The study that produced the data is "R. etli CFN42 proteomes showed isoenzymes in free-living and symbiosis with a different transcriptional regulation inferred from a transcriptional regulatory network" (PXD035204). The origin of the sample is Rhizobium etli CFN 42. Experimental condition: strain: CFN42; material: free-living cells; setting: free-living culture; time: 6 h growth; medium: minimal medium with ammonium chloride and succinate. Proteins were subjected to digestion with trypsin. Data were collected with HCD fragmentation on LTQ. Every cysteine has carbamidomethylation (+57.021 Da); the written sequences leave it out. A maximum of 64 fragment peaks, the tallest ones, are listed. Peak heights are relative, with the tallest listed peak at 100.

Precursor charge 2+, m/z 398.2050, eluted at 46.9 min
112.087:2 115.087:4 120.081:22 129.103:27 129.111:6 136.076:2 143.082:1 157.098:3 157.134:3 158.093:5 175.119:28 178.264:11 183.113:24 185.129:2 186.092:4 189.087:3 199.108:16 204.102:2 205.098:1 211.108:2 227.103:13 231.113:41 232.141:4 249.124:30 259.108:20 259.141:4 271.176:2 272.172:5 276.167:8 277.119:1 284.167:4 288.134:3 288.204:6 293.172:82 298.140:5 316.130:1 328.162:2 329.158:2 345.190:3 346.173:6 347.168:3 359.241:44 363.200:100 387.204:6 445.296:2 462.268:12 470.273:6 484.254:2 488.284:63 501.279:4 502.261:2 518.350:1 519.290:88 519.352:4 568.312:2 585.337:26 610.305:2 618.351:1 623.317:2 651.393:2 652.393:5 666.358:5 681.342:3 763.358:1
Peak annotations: {"y1+": 175.119, "y2+": 276.167, "y3+": 363.200, "y4+": 462.268, "y5+": 519.290, "y6+": 666.358, "b2+": 277.119, "y1-NH3+": 158.093, "y2-NH3+": 259.141, "y3-H2O+": 345.190, "y3-NH3+": 346.173, "y5-H2O+": 501.279, "y5-NH3+": 502.261, "b2-H2O+": 259.108, "b3-H2O+": 316.130, "a2+": 249.124, "internal GV-CO": 129.103, "internal GV": 157.098, "internal ST": 189.087, "internal FG": 205.098, "R-NH3 immonium": 112.087, "F immonium": 120.081}
Interpretation: EFGVSTR (0.99)
Elemental formula: C34H54N10O12
Intensity explained: 47%
Bond coverage: 6 of 6
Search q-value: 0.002
Protein match: Probable transcriptional regulator protein, MerR family (RHE_CH02217, Q2K838)
Protein positions: 15-21
Species: Rhizobium etli
Precursor neutral mass: 794.395 Da